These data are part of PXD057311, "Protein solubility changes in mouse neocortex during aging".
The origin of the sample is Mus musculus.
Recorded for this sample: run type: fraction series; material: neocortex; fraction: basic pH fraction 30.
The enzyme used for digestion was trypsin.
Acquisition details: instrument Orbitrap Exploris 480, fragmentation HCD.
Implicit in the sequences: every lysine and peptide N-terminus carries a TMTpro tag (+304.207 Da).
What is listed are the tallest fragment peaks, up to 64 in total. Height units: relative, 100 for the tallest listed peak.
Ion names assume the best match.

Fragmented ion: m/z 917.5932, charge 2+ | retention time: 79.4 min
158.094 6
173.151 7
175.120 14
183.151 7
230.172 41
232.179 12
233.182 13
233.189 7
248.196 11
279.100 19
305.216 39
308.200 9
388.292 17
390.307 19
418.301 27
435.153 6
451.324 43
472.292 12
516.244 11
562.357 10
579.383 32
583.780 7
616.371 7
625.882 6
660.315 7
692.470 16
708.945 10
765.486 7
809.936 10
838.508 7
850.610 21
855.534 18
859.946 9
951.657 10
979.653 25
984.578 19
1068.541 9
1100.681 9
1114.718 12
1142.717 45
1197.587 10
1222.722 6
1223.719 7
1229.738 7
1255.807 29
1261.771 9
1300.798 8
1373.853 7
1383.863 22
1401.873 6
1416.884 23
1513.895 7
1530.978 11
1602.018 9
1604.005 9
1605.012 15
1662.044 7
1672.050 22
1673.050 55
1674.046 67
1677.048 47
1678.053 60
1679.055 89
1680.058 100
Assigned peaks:
ion	m/z
y1 +K	451.324
y2 +Q	579.383
y3 +I	692.470
y4 +Y	855.534
y5 +E	984.578
y6 +K	1416.884
y6^2	708.945
b1 +I	418.301
b2 +K	850.610
b3 +E	979.653
b4 +Y	1142.717
b5 +I	1255.807
b6 +Q	1383.863
y2-NH3	562.357
y4-NH3	838.508
a1	390.307
a3	951.657
a4	1114.718
whole tag	305.216
Likeliest peptide: IKEYIQK
Match confidence: 0.99
Modified residues: only the fixed ones; Elemental formula: C67[13C]21H147N13[15N]6O21; Monoisotopic mass: 1833.1546 Da; Intensity explained: 34%; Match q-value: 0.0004; From protein: Ubiquitin-conjugating enzyme E2 H (Ube2h, P62257); Residues: 141-147; Order not shown by the fragments: none